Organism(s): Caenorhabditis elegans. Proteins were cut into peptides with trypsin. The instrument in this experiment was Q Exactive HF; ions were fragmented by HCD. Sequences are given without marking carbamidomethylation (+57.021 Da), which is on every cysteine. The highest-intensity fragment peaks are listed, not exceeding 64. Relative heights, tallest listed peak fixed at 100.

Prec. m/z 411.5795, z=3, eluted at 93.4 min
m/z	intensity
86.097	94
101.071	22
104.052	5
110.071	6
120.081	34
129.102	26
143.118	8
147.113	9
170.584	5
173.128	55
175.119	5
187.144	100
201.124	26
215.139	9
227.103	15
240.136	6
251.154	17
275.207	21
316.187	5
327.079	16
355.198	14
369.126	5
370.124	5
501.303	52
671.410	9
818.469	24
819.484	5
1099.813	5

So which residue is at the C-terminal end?
It is lysine (K).

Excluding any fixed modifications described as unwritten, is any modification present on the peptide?
No, nothing to report.

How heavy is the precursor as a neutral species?
With 1.00728 as the proton mass, (m/z − 1.00728) × 3 = 1231.717 Da.

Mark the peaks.
187.14: a2, 86.10: immonium L/I, 173.13: internal TV-CO, 501.30: y4, 120.08: immonium F, 201.12: internal TV, 129.10: y1-H2O, 818.47: y7, 275.21: y2, 251.15: y4++, 227.10: internal PE, 355.20: internal PEK, 147.11: y1, 215.14: b2, 671.41: y6, 316.19: b3

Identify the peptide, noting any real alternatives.
TLTVFGIPEKK, confident, 99%

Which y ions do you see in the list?
y1, y2, y4, y6 and y7.